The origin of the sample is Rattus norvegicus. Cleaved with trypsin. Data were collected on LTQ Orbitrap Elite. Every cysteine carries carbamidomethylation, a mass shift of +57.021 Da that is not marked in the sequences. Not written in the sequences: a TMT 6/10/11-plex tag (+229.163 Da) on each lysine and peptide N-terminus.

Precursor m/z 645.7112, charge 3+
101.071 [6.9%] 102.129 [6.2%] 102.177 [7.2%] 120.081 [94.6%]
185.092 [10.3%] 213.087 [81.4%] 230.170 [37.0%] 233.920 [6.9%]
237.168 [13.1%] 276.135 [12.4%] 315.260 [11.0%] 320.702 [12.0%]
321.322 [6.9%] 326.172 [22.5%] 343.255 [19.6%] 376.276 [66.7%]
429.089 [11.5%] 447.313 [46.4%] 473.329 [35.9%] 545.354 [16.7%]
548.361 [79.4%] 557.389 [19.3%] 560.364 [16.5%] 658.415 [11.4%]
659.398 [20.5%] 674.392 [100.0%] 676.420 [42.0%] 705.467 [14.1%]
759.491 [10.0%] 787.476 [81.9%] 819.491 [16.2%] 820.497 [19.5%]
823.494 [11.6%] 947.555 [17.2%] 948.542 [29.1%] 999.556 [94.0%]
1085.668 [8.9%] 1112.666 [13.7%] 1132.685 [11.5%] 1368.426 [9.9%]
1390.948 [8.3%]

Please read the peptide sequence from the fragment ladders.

With m/z 645.7112 and charge 3+, the precursor has a neutral mass of 1934.112 Da.

Starting from water plus a proton (19.018), the y series reads from the C-terminus:
y1 376.276: +357.258 = K(+229.16)
y2 447.313: +71.037 = A
y3 548.361: +101.048 = T
y4 676.420: +128.059 = Q
y5 823.494: +147.074 = F
From the final y ion to the full peptide (MH+): 1111.63 = an open gap

Take a proton (1.007) as the start and read the b series from the N-terminus:
b1 343.255: +342.248 = L/I with the terminal +229.16
b3 545.354: +202.099 = a mass that would fit T + T
b4 674.392: +129.038 = E
b5 787.476: +113.084 = L/I
b7 999.556: +212.080 = tentatively D + P, order unknown

From b 999.556, y 823.494 and the neutral mass: 113.08 = L/I

These singly charged ions give only part of the sequence: L(202.099 Da)EL(212.080 Da)LFQTAK. Each L may be isoleucine.

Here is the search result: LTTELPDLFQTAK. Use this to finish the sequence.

202.099 Da is TT, whose residues add up to 202.095.
212.080 Da is PD, whose residues add up to 212.080.
Whole peptide: calculated 1934.113 Da, measured 1934.112.

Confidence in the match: near certain, 99%
Matched peaks: 376.276 (y(1)); 447.313 (y(2)); 548.361 (y(3)); 676.420 (y(4)); 823.494 (y(5)); 343.255 (b(1)); 545.354 (b(3)); 674.392 (b(4)); 787.476 (b(5)); 999.556 (b(7)); 658.415 (y(4)-H2O); 659.398 (y(4)-NH3); 315.260 (a(1)); 185.092 (int(PD-CO)); 213.087 (int(PD)); 276.135 (int(FQ)); 326.172 (int(LPD)); 101.071 (immonium Q); 120.081 (immonium F); 230.170 (tag ion)